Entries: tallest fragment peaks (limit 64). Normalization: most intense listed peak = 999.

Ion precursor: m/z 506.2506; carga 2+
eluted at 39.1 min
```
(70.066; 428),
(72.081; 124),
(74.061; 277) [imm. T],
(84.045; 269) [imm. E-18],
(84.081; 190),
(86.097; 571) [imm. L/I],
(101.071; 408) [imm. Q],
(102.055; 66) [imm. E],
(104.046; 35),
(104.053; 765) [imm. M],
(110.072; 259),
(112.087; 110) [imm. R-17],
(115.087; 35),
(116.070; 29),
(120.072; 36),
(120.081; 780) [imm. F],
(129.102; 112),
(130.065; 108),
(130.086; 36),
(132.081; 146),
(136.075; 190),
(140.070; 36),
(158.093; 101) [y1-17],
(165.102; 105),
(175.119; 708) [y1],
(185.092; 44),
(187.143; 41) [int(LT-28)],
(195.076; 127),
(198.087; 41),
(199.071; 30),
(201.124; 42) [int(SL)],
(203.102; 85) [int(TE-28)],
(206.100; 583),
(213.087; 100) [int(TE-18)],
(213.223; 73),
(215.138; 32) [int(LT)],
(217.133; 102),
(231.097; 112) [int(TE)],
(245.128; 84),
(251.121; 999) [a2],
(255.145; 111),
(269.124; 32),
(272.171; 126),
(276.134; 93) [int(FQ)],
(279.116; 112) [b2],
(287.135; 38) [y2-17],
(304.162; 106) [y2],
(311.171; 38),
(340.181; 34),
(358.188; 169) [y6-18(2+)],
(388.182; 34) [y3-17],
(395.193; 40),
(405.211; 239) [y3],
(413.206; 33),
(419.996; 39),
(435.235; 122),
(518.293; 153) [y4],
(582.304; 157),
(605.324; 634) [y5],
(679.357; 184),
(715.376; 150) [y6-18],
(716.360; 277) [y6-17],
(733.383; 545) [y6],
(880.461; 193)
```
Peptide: MFQSLTER (almost certain, 99%)
Precursor error: +1.1 ppm | Explained intensity: 66% | Bonds covered: 6 of 7 | Protein: Signal recognition particle protein (ffh, A0A1I7NSS1) | Protein positions: 1-8 | Neutral mass: 1010.487 Da

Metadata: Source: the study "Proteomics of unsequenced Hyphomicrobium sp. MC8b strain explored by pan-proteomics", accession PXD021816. Organism of origin: Hyphomicrobium sp. MC8b. Sample details: strain: MC8b; material: cells; medium: mineral minimal medium; time: exponential phase; genome: PRJEB40967. The sample was digested using trypsin. The data come from Q Exactive HF.